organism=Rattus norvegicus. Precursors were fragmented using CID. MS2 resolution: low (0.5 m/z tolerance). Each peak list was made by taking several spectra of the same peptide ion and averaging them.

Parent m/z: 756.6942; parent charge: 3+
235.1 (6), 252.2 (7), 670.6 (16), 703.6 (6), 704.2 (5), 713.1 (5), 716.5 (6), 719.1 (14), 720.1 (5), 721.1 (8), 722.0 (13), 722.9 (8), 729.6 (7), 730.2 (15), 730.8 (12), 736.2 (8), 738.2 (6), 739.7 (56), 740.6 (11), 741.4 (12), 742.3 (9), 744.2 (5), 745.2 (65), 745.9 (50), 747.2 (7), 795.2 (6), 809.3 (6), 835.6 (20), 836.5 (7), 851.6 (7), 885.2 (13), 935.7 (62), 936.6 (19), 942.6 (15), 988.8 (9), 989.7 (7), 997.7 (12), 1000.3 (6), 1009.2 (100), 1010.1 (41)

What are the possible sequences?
{"NHFTVAQNERFDEIYEQK": "confident, 99%"}

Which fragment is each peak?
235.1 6 b2-NH3
252.2 7 b2
670.6 16 n/a
703.6 6 n/a
704.2 5 n/a
713.1 5 n/a
716.5 6 n/a
719.1 14 y17^3+
720.1 5 n/a
721.1 8 n/a
722.0 13 n/a
722.9 8 n/a
729.6 7 n/a
730.2 15 b12^2+
730.8 12 n/a
736.2 8 n/a
738.2 6 n/a
739.7 56 n/a
740.6 11 n/a
741.4 12 n/a
742.3 9 n/a
744.2 5 n/a
745.2 65 n/a
745.9 50 n/a
747.2 7 n/a
795.2 6 b13^2+
809.3 6 y6
835.6 20 y13^2+
836.5 7 n/a
851.6 7 b14^2+
885.2 13 y14^2+
935.7 62 y15^2+
936.6 19 n/a
942.6 15 n/a
988.8 9 b16-H2O^2+ or b16-NH3^2+
989.7 7 n/a
997.7 12 b16^2+
1000.3 6 n/a
1009.2 100 y16^2+
1010.1 41 n/a